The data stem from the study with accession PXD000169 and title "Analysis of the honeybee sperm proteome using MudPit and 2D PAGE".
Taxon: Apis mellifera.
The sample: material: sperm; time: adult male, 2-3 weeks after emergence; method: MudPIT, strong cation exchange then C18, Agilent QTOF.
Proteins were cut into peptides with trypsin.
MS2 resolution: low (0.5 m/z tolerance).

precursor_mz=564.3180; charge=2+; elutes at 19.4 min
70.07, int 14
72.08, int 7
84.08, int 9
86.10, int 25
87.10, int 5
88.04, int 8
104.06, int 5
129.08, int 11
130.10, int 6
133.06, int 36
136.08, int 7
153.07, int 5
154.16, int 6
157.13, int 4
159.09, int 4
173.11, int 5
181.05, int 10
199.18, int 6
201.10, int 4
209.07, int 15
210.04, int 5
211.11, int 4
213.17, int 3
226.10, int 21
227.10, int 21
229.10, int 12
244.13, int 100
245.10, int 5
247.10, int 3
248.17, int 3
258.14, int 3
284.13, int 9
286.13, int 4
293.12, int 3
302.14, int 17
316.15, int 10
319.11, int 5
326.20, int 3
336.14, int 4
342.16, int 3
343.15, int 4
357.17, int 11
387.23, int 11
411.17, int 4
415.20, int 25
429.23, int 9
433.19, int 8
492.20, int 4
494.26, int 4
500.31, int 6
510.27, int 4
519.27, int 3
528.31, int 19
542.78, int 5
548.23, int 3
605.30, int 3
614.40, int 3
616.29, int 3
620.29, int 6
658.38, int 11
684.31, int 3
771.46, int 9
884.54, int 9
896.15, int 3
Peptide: DQILSDVIPK
Posterior probability: 98%
Also possible: none
PTMs: none
Elemental formula: C50H86N12O17
Mass error: -1.7 ppm
Protein match: Aldose 1-epimerase (LOC725351, A0A7M7MRD1)
Taxon: Apis mellifera
Residues whose order the peaks leave open: D1-Q2, D6-K10
Identified fragments:
70.07, int 14 [imm P]
72.08, int 7 [imm V]
84.08, int 9 [none]
86.10, int 25 [imm L/I]
87.10, int 5 [none]
88.04, int 8 [a1+]
104.06, int 5 [none]
129.08, int 11 [y1-H2O+]
130.10, int 6 [none]
133.06, int 36 [none]
136.08, int 7 [none]
153.07, int 5 [none]
154.16, int 6 [none]
157.13, int 4 [none]
159.09, int 4 [none]
173.11, int 5 [none]
181.05, int 10 [none]
199.18, int 6 [none]
201.10, int 4 [none]
209.07, int 15 [none]
210.04, int 5 [none]
211.11, int 4 [none]
213.17, int 3 [none]
226.10, int 21 [b2-H2O+ or y2-H2O+]
227.10, int 21 [b2-NH3+ or y2-NH3+]
229.10, int 12 [none]
244.13, int 100 [y2+ or b2+]
245.10, int 5 [none]
247.10, int 3 [none]
248.17, int 3 [none]
258.14, int 3 [none]
284.13, int 9 [none]
286.13, int 4 [y5++]
293.12, int 3 [none]
302.14, int 17 [none]
316.15, int 10 [none]
319.11, int 5 [none]
326.20, int 3 [none]
336.14, int 4 [none]
342.16, int 3 [none]
343.15, int 4 [none]
357.17, int 11 [b3+ or y3+]
387.23, int 11 [none]
411.17, int 4 [none]
415.20, int 25 [none]
429.23, int 9 [none]
433.19, int 8 [none]
492.20, int 4 [none]
494.26, int 4 [none]
500.31, int 6 [none]
510.27, int 4 [none]
519.27, int 3 [none]
528.31, int 19 [none]
542.78, int 5 [none]
548.23, int 3 [none]
605.30, int 3 [none]
614.40, int 3 [none]
616.29, int 3 [none]
620.29, int 6 [none]
658.38, int 11 [y6+]
684.31, int 3 [none]
771.46, int 9 [y7+]
884.54, int 9 [y8+]
896.15, int 3 [none]